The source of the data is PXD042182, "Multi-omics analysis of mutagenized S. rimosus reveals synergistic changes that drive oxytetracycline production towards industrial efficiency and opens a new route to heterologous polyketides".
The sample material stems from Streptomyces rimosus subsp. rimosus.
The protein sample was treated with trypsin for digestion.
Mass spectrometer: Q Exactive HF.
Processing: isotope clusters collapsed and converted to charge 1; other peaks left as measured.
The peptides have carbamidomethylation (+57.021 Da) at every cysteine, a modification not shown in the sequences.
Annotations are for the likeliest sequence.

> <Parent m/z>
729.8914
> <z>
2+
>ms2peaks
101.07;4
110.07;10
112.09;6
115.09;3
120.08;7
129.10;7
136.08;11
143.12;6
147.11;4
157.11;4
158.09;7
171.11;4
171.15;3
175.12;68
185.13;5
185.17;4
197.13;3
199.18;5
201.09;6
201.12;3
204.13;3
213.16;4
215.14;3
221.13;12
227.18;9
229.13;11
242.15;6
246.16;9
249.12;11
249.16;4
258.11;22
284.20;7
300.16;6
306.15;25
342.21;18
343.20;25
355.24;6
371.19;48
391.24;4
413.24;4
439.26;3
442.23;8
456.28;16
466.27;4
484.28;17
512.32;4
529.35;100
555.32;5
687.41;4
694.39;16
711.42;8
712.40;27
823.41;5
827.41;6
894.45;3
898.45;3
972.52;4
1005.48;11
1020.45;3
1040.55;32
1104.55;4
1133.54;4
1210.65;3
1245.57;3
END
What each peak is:
| m/z | ion |
|---|---|
| 1040.55 | y9 |
| 306.15 | b3 |
| 221.13 | a2 |
| 249.12 | b2 |
| 110.07 | immonium H |
| 129.10 | y1-H2O |
| 120.08 | immonium F |
| 101.07 | immonium Q |
| 147.11 | y1 |
| 201.12 | y2-NH3 |
Peptide: TFGIPEQFLAHAK (confidence 0.90)
Molecular formula: C69H103N17O18; Calculated mass: 1457.7667 Da; Intensity explained: 16%; Bonds covered: 4 of 12; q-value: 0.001; Source protein: 1-deoxy-D-xylulose-5-phosphate synthase (dxs1, A0ABY3YZF5); Measured neutral mass: 1457.768 Da; Stretches of unproven order: T1-F2, P5-A12